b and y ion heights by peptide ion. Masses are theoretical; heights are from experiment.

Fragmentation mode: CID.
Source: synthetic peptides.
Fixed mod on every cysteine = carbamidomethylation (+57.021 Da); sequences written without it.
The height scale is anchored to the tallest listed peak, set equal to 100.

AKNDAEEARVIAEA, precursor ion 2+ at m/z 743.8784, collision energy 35
```text
219.098 ... 1 y2
290.135 ... 2 y3
314.182 ... 3 b3
365.216 ... 1 y7 2+
403.219 ... 2 y4
415.188 ... 1 b8 2+
429.209 ... 7 b4
493.239 ... 5 b9 2+
494.259 ... 1 y9 2+
500.246 ... 5 b5
502.287 ... 2 y5
542.773 ... 17 b10 2+
587.291 ... 2 y11 2+
599.315 ... 42 b11 2+
629.289 ... 13 b6
634.833 ... 47 b12 2+
644.312 ... 2 y12 2+
658.388 ... 10 y6
699.355 ... 100 b13 2+
708.360 ... 19 y13 2+
729.425 ... 13 y7
758.332 ... 5 b7
829.369 ... 5 b8
858.468 ... 18 y8
985.470 ... 7 b9
987.511 ... 15 y9
1058.548 ... 16 y10
1084.538 ... 13 b10
1173.575 ... 9 y11
1197.622 ... 17 b11
1268.659 ... 6 b12
1287.618 ... 22 y12
```

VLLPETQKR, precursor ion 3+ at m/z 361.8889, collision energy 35
```text
152.111 ... 1 y2 2+
175.119 ... 1 y1
213.160 ... 58 b2
216.140 ... 1 y3 2+
266.664 ... 5 y4 2+
303.214 ... 1 y2
326.244 ... 10 b3
331.185 ... 2 y5 2+
379.711 ... 100 y6 2+
423.297 ... 1 b4
431.272 ... 1 y3
455.274 ... 1 b8 2+
492.795 ... 51 y8 2+
532.320 ... 1 y4
552.339 ... 1 b5
653.387 ... 1 b6
661.363 ... 1 y5
758.416 ... 1 y6
781.445 ... 1 b7
```

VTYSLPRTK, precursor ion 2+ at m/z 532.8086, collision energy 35
```text
201.123 ... 9 b2
248.160 ... 1 y2
251.161 ... 4 y4 2+
307.703 ... 1 y5 2+
351.219 ... 2 y6 2+
364.187 ... 1 b3
404.262 ... 3 y3
409.232 ... 1 b7 2+
432.751 ... 100 y7 2+
451.219 ... 8 b4
459.756 ... 1 b8 2+
483.274 ... 50 y8 2+
501.314 ... 96 y4
564.303 ... 3 b5
614.398 ... 20 y5
661.356 ... 1 b6
701.430 ... 47 y6
817.457 ... 2 b7
864.494 ... 43 y7
918.504 ... 2 b8
965.541 ... 3 y8
```

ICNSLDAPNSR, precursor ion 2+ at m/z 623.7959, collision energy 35
```text
175.119 ... 1 y1
262.151 ... 3 y2
274.122 ... 29 b2
330.159 ... 1 y6 2+
376.194 ... 2 y3
388.165 ... 8 b3
430.217 ... 3 y8 2+
473.247 ... 90 y4
475.197 ... 18 b4
487.239 ... 5 y9 2+
544.284 ... 73 y5
567.254 ... 24 y10 2+
588.281 ... 34 b5
659.311 ... 100 y6
703.308 ... 37 b6
772.395 ... 34 y7
774.345 ... 28 b7
859.427 ... 24 y8
871.398 ... 3 b8
973.470 ... 76 y9
985.441 ... 3 b9
1072.473 ... 21 b10
1133.500 ... 2 y10
```

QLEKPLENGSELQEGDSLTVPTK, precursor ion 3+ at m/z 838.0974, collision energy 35
```text
242.150 ... 1 b2
248.160 ... 1 y2
250.147 ... 1 b4 2+
345.213 ... 56 y3
355.216 ... 1 b6 2+
371.193 ... 2 b3
444.282 ... 9 y4
476.759 ... 1 b8 2+
499.287 ... 3 b4
523.772 ... 1 y10 2+
545.329 ... 6 y5
548.785 ... 1 b10 2+
587.801 ... 3 y11 2+
613.307 ... 3 b11 2+
644.343 ... 3 y12 2+
658.413 ... 3 y6
669.849 ... 2 b12 2+
708.864 ... 2 y13 2+
709.424 ... 3 b6
733.878 ... 7 b13 2+
745.445 ... 5 y7
752.380 ... 1 y14 2+
780.891 ... 3 y15 2+
798.399 ... 19 b14 2+
826.910 ... 6 b15 2+
837.913 ... 1 y16 2+
860.472 ... 4 y8
884.423 ... 3 b16 2+
902.434 ... 1 y17 2+
917.494 ... 16 y9
927.939 ... 3 b17 2+
952.510 ... 2 b8
984.481 ... 6 b18 2+
1007.502 ... 1 y19 2+
1009.531 ... 1 b9
1035.005 ... 14 b19 2+
1046.536 ... 12 y10
1071.550 ... 3 y20 2+
1084.540 ... 100 b20 2+
1096.563 ... 2 b10
1133.066 ... 1 b21 2+
1136.071 ... 2 y21 2+
1174.595 ... 5 y11
1183.590 ... 1 b22 2+
1192.613 ... 1 y22 2+
1225.606 ... 2 b11
1287.679 ... 1 y12
1338.690 ... 2 b12
1416.722 ... 1 y13
1466.749 ... 1 b13
1503.754 ... 1 y14
1652.813 ... 1 b15
```

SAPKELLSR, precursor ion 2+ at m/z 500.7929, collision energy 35
```text
159.076 ... 1 b2
175.119 ... 1 y1
256.129 ... 1 b3
257.137 ... 1 b5 2+
262.151 ... 1 y2
309.184 ... 1 y5 2+
370.221 ... 1 b7 2+
373.232 ... 2 y6 2+
375.235 ... 2 y3
384.224 ... 1 b4
413.737 ... 2 b8 2+
421.758 ... 100 y7 2+
457.277 ... 3 y8 2+
488.319 ... 5 y4
513.267 ... 1 b5
617.362 ... 15 y5
626.351 ... 1 b6
739.435 ... 1 b7
745.457 ... 3 y6
826.467 ... 1 b8
842.509 ... 6 y7
913.547 ... 1 y8
```